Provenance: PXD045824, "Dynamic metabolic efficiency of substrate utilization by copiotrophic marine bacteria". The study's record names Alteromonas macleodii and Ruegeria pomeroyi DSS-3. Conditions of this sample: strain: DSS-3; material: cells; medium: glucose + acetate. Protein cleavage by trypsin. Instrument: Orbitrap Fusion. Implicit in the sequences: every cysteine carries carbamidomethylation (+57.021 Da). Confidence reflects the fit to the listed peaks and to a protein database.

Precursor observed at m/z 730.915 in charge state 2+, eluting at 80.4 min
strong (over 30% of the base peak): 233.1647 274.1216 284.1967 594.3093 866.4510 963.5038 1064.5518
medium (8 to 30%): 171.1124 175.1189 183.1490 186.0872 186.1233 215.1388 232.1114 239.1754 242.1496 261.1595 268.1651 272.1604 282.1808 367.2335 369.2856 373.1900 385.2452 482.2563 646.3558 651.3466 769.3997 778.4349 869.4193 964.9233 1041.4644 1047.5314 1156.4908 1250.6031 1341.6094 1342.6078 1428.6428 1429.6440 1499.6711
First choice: LGLITPPPHTWTK
Estimated confidence: 99%
Other contenders: nothing close
Modified residues: none
Chemical formula: C70H109N17O17
Calculated monoisotopic mass: 1459.8187 Da
Explained intensity: 34%
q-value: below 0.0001
Organism: Ruegeria pomeroyi
Measured neutral mass: 1459.815 Da
Order taken from the database: L1-G2, P8-K13
Labelled peaks:
m/z 171.1124: b2
m/z 284.1967: b3
m/z 385.2452: internal GLIT
m/z 482.2563: y8^2
m/z 769.3997: y6
m/z 866.4510: y7
m/z 963.5038: y8
m/z 1047.5314: y9-NH3
m/z 1064.5518: y9